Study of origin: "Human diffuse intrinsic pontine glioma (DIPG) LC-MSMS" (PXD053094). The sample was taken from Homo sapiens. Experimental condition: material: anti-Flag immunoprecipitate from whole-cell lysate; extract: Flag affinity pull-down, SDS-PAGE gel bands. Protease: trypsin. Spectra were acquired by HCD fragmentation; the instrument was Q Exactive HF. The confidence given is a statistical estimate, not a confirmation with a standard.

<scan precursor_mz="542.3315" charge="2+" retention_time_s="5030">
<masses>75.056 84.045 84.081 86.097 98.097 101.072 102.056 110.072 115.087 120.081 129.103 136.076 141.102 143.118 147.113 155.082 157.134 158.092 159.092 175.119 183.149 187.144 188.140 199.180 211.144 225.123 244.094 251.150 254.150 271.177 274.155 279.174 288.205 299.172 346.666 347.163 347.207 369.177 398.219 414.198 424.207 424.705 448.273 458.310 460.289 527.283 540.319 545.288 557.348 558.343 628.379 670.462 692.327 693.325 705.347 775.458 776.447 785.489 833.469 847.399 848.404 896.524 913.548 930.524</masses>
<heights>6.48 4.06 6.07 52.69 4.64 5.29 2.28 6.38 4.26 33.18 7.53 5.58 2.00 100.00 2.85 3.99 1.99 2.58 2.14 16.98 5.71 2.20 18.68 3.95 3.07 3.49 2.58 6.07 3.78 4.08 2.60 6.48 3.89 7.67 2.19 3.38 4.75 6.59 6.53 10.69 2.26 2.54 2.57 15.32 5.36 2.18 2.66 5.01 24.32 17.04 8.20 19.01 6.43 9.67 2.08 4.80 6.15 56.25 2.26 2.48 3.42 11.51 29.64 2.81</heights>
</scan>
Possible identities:
1. [+57.0215]-IQDIVGILR 0.90
PTMs: carbamidomethylation on the N-terminus | Backbone bonds with an ion: 7 of 8 | From protein: 28S rRNA (cytosine(4447)-C(5))-methyltransferase (NOP2, P46087) | Protein's organism: Homo sapiens
Assigned peaks: Imm-Q-NH3 at 84.045; Imm-L/I at 86.097; Imm-Q at 101.072; a1 at 143.118; y1-NH3 at 158.092; y1 at 175.119; internal-QD at 244.094; a2 at 271.177; y2 at 288.205; b2 at 299.172; b3 at 414.198; y8-H2O(2+) at 448.273; y4 at 458.310; b4 at 527.283; y6 at 670.462; y7 at 785.489; y8-NH3 at 896.524; y8 at 913.548